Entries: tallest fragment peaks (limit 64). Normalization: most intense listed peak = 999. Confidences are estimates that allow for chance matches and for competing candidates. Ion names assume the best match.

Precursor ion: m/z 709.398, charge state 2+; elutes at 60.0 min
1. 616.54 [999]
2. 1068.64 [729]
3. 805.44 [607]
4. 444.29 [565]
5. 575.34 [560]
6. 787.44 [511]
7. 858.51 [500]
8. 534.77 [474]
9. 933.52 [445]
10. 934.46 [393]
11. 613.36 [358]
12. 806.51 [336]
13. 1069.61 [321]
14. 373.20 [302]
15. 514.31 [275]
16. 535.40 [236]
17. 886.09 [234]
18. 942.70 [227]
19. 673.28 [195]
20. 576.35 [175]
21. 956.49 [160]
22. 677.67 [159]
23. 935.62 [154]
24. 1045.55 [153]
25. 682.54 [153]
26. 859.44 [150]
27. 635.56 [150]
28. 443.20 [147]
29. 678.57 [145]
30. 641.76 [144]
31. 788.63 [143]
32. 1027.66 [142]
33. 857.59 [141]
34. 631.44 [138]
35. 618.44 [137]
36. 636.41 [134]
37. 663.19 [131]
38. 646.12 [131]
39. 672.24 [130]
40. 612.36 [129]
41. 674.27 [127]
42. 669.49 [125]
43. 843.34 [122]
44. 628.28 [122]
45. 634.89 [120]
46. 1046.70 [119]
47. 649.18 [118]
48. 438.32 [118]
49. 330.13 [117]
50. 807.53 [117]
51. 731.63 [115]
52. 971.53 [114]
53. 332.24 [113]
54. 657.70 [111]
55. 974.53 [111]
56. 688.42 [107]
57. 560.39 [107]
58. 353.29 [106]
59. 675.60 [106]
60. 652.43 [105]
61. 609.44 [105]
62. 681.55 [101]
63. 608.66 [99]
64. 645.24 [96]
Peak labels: b3-H2O 332.24 | y3 373.20 | y4 444.29 | y10 2+ 534.77 | b5 560.39 | y5 575.34 | y5 iso1 576.35 | b6-H2O 613.36 | y11 2+ 616.54 | b6 631.44 | y6 688.42 | y7 787.44 | y7 iso1 788.63 | y8 858.51 | y8 iso1 859.44 | b9-H2O 956.49 | y9 971.53 | b9 974.53 | b10-H2O 1027.66 | b10 1045.55 | b10 iso1 1046.70 | y10 1068.64 | y10 iso1 1069.61
Candidate sequences:
- VSYPIAVIMAPTR	0.99
Calculated mass: 1416.7799 Da
Bonds covered: 9 of 12
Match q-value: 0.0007
Protein: RNA helicase (DED1, V5BCZ2)
Position in protein: 34-46
Precursor neutral mass: 1416.781 Da
Residues whose order the peaks leave open: V1-S2, P11-R13

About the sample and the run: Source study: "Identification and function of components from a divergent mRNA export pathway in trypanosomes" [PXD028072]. Source organism: Trypanosoma cruzi Dm28c. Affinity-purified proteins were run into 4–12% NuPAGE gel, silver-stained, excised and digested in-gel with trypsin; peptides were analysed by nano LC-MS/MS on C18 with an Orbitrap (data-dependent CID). The sample: strain: Dm28c; genotype: wild type. Digested with trypsin. The instrument used was LTQ Orbitrap XL ETD. Fragment tolerance: 0.5 m/z.